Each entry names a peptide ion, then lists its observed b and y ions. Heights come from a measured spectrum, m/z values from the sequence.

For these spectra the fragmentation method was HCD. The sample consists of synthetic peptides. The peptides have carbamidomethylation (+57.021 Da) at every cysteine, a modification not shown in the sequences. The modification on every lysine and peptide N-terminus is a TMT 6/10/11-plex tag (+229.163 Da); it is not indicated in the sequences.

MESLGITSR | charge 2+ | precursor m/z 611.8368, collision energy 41
m/z 175.119 (50)[y1] m/z 262.151 (11)[y2] m/z 361.211 (23)[b1] m/z 363.199 (8)[y3] m/z 476.283 (3)[y4] m/z 490.253 (29)[b2]
m/z 533.304 (11)[y5] m/z 577.285 (45)[b3] m/z 646.388 (8)[y6] m/z 690.369 (25)[b4] m/z 733.420 (27)[y7] m/z 747.391 (100)[b5]
m/z 860.475 (17)[b6] m/z 862.463 (17)[y8] m/z 961.523 (4)[b7]

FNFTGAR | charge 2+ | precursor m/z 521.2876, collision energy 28
m/z 175.119 (100)[y1] m/z 303.178 (7)[y3] m/z 377.239 (30)[b1] m/z 404.225 (9)[y4] m/z 491.282 (25)[b2] m/z 551.294 (15)[y5]
m/z 638.350 (32)[b3] m/z 665.337 (33)[y6] m/z 739.398 (47)[b4] m/z 796.419 (51)[b5] m/z 867.456 (69)[b6]

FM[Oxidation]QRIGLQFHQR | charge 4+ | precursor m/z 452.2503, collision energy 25
m/z 175.119 (15)[y1] m/z 220.622 (38)[y3²⁺] m/z 294.156 (23)[y4²⁺] m/z 303.178 (54)[y2] m/z 440.236 (92)[y3] m/z 443.238 (15)[y7²⁺]
m/z 489.773 (46)[b6²⁺] m/z 499.780 (15)[y8²⁺] m/z 501.941 (8)[b10³⁺] m/z 546.315 (92)[b7²⁺] m/z 587.305 (62)[y4] m/z 610.345 (100)[b8²⁺]
m/z 683.879 (46)[b9²⁺] m/z 715.363 (8)[y5]